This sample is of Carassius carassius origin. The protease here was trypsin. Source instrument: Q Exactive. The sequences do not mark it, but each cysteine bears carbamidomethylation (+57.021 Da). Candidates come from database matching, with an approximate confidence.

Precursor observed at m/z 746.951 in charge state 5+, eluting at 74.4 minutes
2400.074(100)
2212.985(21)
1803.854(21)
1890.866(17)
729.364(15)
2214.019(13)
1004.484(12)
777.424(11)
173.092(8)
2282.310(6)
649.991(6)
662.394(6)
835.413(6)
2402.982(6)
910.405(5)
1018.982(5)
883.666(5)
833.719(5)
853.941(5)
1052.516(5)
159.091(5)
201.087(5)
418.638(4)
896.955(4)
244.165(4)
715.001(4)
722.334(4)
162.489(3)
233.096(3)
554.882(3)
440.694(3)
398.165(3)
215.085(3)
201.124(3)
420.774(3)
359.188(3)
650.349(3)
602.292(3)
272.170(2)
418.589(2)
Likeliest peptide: AETEKYPNADLVWCQEEHKNQGYYDYVKPR - good, 90%
Modifications: only the fixed ones
Formula: C166H240N44O53S
Theoretical neutral mass: 3729.7158 Da
Explained intensity: 52%
Bonds covered: 9 of 29
Measured neutral mass: 3729.719 Da
Annotation: imm(W) 159.091, a2 173.092, b2 201.087, y2 272.170, internal-PNAD 398.165, y5 662.394, b6 722.334, y6 777.424, y19+++ 833.719, b9 1004.484, y16-NH3++ 1018.982, y17 2214.019, y18 2400.074